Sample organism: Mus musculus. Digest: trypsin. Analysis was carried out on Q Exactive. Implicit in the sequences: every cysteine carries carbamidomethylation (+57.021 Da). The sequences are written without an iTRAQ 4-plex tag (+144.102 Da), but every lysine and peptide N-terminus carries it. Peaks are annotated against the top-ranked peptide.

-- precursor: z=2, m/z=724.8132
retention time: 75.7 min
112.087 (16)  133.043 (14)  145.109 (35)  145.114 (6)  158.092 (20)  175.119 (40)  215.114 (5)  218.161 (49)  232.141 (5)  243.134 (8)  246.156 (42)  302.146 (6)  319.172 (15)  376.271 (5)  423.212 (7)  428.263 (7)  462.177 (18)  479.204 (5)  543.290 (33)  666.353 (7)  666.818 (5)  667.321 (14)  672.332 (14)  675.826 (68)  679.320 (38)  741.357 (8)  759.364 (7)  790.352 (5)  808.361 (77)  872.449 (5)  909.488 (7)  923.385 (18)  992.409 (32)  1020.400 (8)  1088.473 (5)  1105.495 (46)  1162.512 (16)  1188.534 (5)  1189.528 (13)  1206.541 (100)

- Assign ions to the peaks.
  175.119 y1 +R | 232.141 y2 +G | 319.172 y3 +S | 479.204 y4 +C | 679.320 y6 +SL | 808.361 y7 +E | 923.385 y8 +D | 246.156 b1 +T | 158.092 y1-NH3 | 215.114 y2-NH3 | 302.146 y3-NH3 | 462.177 y4-NH3 | 790.352 y7-H2O | 992.409 y9-H3PO4 | 1105.495 y10-H3PO4 | 428.263 b3-H3PO4 | 543.290 b4-H3PO4 | 672.332 b5-H3PO4 | 759.364 b6-H3PO4 | 872.449 b7-H3PO4 | 218.161 a1 | 675.826 prec-H3PO4^2 | 112.087 imm. R-NH3 | 133.043 imm. C(cam) | 145.109 whole tag

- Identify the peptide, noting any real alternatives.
  TLS(+79.97)DESLCSGR
Confidence: firm, 99%
Could also be: none

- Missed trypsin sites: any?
  None.

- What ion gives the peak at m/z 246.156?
  The peak at m/z 246.156 comes from b1, that is, the first residue (T), charge 1+.

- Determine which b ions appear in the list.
  b1.

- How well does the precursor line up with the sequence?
  theoretical_mz=724.8141; error=-1.2 ppm.